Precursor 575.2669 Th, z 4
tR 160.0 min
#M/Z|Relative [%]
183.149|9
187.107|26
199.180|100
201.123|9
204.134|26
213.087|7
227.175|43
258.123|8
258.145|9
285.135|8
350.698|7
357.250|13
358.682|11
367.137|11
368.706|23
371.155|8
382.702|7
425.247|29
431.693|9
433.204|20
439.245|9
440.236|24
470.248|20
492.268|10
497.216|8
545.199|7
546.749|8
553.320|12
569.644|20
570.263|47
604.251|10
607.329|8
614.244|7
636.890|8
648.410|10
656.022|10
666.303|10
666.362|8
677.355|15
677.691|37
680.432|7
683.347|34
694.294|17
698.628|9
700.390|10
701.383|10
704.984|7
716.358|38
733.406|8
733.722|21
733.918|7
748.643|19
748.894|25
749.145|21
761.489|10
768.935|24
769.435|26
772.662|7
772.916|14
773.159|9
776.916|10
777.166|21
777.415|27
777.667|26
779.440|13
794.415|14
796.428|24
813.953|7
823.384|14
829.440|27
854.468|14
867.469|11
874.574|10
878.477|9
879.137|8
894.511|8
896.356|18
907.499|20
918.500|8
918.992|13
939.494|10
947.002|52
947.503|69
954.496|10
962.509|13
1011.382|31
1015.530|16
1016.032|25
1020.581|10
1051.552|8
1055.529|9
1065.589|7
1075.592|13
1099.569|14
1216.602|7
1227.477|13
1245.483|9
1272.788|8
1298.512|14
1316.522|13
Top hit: SVDGFFHYEDFSALLHNDGK (probable, 90%)
Modifications: none | Molecular formula: C105H144N26O33 | Monoisotopic mass: 2297.0389 Da | Matched intensity: 13% | Bond coverage: 10 of 19 | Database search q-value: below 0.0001 | Species: Chlorobaculum tepidum | Observed mass: 2297.038 Da
Peak annotations: b2 at 187.11, y2 at 204.13, y4 at 433.20, y5 at 570.26, y6 at 683.35, y7 at 796.43, y14 2+ at 823.38, y8 at 867.47, y9 at 954.50, y11 at 1216.60
Probable co-eluting peptide: ILILSDRPPLQPAHGELVSRPVPEEFLQHR/6 at m/z 574.82, with b2 at 227.18, y3 at 440.24, y4 at 553.32, y5 at 700.39, y8 at 1055.53

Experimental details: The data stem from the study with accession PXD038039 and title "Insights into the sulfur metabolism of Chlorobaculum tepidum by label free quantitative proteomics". Taxonomy: Chlorobaculum tepidum TLS. The sample: material: whole cell lysate; time: 20 hours post incubation. Protein digestion was performed with trypsin. Precursors were fragmented using HCD.